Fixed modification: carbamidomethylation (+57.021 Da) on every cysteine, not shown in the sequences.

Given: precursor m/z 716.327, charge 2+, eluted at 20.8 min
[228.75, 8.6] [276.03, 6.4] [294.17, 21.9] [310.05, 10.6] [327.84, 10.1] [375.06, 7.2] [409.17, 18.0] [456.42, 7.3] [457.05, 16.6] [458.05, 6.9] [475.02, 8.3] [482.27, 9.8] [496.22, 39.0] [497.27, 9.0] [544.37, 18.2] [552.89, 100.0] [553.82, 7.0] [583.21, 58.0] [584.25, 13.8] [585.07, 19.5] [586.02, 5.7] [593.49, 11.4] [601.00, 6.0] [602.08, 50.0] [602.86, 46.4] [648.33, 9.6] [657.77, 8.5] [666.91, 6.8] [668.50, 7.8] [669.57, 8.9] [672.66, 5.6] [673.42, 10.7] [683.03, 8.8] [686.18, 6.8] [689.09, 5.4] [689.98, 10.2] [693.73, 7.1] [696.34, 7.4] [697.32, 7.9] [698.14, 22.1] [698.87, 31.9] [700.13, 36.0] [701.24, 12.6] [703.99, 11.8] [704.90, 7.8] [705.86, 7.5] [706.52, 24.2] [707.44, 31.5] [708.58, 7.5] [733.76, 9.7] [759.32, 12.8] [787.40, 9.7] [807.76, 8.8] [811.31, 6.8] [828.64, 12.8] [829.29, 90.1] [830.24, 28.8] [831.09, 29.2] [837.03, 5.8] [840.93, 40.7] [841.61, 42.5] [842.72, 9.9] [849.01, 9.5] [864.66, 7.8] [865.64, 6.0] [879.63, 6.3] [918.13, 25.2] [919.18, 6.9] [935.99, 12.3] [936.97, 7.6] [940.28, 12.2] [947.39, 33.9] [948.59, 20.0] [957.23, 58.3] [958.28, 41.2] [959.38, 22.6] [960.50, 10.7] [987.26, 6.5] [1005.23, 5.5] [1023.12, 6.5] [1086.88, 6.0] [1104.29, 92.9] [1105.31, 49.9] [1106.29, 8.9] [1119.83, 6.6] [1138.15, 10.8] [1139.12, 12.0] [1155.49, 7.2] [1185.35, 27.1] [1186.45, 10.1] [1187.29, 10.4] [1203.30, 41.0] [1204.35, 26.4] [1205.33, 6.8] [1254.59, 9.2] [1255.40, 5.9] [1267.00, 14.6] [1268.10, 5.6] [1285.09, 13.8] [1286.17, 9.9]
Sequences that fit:
1. EVVFQDMSSDFK (prob. 0.99)
Formula: C63H94N14O22S
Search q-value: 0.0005
Residues whose order the peaks leave open: E1-V2, D6-M7, F11-K12
Matched peaks:
m/z 294.17: y2 +FK
m/z 409.17: y3 +D
m/z 496.22: y4 +S
m/z 583.21: y5 +S
m/z 829.29: y7 +DM
m/z 957.23: y8 +Q
m/z 1104.29: y9 +F
m/z 552.89: y9²⁺
m/z 1203.30: y10 +V
m/z 602.08: y10²⁺
m/z 228.75: b2 +EV
m/z 327.84: b3 +V
m/z 475.02: b4 +F
m/z 1023.12: b9
m/z 1138.15: b10 +D
m/z 276.03: y2-H2O
m/z 811.31: y7-H2O
m/z 940.28: y8-NH3
m/z 1185.35: y10-H2O
m/z 310.05: b3-H2O
m/z 457.05: b4-H2O
m/z 585.07: b5-H2O
m/z 700.13: b6-H2O
m/z 831.09: b7-H2O
m/z 918.13: b8-H2O
m/z 1005.23: b9-H2O
m/z 707.44: precursor-H2O²⁺
m/z 458.05: b4-H2O 13C
m/z 497.27: y4 13C
m/z 584.25: y5 13C
m/z 701.24: b6-H2O 13C
m/z 830.24: y7 13C
m/z 958.28: y8 13C
m/z 1105.31: y9 13C
m/z 1186.45: y10-H2O 13C
m/z 1204.35: y10 13C

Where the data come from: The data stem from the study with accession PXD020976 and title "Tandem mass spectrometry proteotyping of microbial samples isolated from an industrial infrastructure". The proteins underwent trypsin digestion. What were the spectra measured on? LTQ Orbitrap. MS2 resolution: low (0.5 m/z tolerance).